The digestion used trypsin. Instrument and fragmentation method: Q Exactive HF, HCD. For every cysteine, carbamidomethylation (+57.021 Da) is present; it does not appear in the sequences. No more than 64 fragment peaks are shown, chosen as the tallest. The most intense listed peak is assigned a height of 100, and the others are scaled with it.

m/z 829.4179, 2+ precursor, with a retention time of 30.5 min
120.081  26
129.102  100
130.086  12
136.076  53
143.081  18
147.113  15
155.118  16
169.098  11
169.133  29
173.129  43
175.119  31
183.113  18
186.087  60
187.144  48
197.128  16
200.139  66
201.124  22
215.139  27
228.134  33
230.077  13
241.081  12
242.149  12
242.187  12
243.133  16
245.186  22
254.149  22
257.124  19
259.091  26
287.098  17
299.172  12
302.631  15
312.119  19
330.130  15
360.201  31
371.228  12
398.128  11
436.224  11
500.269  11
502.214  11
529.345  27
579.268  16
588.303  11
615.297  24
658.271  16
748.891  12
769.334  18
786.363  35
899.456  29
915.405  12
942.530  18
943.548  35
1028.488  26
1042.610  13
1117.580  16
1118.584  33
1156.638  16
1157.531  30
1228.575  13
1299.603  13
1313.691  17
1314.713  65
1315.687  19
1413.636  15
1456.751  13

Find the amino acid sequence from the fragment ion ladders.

Precursor neutral mass is 1656.821 Da (m/z 829.4179, charge state 2+).

b series read N-terminus first; origin at a proton (1.007):
b2 242.187: +241.180 = a gap, perhaps K + L/I
b3 371.228: +129.041 = E
b4 500.269: +129.041 = E
b5 615.297: +115.028 = D
b7 786.363: +171.066 = a gap, perhaps G + N
b9 1028.488: +242.125 = a gap, perhaps E + L/I, or K + N
b10 1157.531: +129.043 = E
b11 1228.575: +71.044 = A
b12 1299.603: +71.028 = A
b13 1413.636: +114.033 = N
Step from the final b ion to the whole peptide (MH+ - H2O): 226.18 = a gap consistent with L/I + L/I

That gives (241.180 Da)EED(171.066 Da)(242.125 Da)EAAN(226.18 Da); these steps do not settle the rest.

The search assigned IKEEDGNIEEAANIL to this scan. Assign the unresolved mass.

241.180 = IK (calculated 241.179)
171.066 = GN (calculated 171.064)
242.125 = IE (calculated 242.127)
226.18 = IL (calculated 226.168)
Calculated mass 1656.821 Da; observed 1656.821 Da.

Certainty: 99%
Peak annotations: 242.187 b2 | 245.186 y2 | 371.228 b3 | 500.269 b4 | 579.268 b10²⁺ | 615.297 b5 | 769.334 b7-NH3 | 786.363 b7 | 1028.488 b9 | 1157.531 b10 | 1228.575 b11 | 1299.603 b12 | 1413.636 b13